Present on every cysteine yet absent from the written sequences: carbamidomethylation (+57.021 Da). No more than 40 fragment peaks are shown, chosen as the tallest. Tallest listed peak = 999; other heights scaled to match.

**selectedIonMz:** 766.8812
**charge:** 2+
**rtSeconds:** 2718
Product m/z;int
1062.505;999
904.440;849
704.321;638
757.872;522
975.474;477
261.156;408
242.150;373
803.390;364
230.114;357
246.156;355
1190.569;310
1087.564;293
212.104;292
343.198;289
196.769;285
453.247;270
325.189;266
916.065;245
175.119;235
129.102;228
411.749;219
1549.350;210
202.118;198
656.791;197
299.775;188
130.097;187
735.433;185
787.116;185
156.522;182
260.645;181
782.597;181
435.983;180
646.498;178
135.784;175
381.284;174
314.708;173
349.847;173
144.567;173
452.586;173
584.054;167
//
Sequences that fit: {"QTLQSATVEAEEAR": 0.99}
Elemental formula: C62H105N19O26
Monoisotopic mass: 1531.7478 Da
Share of listed intensity explained: 58%
Bond coverage: 9 of 13
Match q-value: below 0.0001
Neutral mass: 1531.748 Da
Residues whose order the peaks leave open: Q1-T2, E9-E12
Identified fragments:
- 1062.505: y10
- 904.440: y8
- 704.321: y6
- 757.872: p-H2O++
- 975.474: y9
- 242.150: internal-LQ
- 803.390: y7
- 230.114: b2
- 246.156: y2
- 1190.569: y11
- 212.104: b2-H2O
- 343.198: b3
- 453.247: b4-H2O
- 325.189: b3-H2O
- 175.119: y1
- 202.118: a2

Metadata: Taxon: Dicentrarchus labrax. Recorded for this sample: material: liver; time: 85 days of feeding. Protease for the digest: trypsin. Data were collected on Q Exactive.